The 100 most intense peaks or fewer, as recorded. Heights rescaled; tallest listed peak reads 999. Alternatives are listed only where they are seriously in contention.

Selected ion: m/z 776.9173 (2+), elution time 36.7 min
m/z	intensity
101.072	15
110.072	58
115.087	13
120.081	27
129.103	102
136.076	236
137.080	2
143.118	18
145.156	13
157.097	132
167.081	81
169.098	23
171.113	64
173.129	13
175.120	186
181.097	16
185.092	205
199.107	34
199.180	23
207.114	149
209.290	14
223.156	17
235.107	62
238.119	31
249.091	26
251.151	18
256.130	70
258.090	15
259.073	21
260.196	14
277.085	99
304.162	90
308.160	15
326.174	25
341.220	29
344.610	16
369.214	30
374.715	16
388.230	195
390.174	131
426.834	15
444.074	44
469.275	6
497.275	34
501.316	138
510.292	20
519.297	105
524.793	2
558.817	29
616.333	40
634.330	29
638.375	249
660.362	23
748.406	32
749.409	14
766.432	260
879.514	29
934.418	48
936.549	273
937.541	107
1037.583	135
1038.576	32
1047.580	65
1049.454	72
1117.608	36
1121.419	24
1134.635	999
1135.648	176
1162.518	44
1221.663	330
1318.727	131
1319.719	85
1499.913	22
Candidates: {"YAPSPTGLQHIGGVR": "99%"}
Calculated mass: 1551.8158 Da
Error: +2.7 ppm
Intensity explained: 82%
Stretches of unproven order: Y1-A2, G12-V14
Peak identities:
175.120,y1
388.230,y4
501.316,y5
638.375,y6
766.432,y7
879.514,y8
936.549,y9
1037.583,y10
519.297,y10 2+
1134.635,y11
1221.663,y12
1318.727,y13
235.107,b2
510.292,y10-H2O 2+
1117.608,y11-NH3
558.817,y11-H2O 2+
207.114,a2
304.162,a3
129.103,int. GV-CO
143.118,int. GL-CO
157.097,int. GV
167.081,int. PS-H2O
169.098,int. AP
171.113,int. GL
181.097,int. PT-H2O
185.092,int. PS
199.107,int. PT
223.156,int. HI-CO
238.119,int. APS-H2O
251.151,int. HI
256.130,int. APS
369.214,int. PTGL
497.275,int. PTGLQ
634.330,int. PTGLQH
101.072,Imm-Q
110.072,Imm-H
136.076,Imm-Y
137.080,Imm-Y isotope
1135.648,y11 isotope
1319.719,y13 isotope

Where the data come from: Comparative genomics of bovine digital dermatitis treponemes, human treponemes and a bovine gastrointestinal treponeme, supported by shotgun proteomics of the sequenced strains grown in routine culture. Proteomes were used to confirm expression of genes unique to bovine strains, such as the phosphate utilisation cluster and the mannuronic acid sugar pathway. Proteins were subjected to digestion with trypsin. MS/MS acquired on Q Exactive.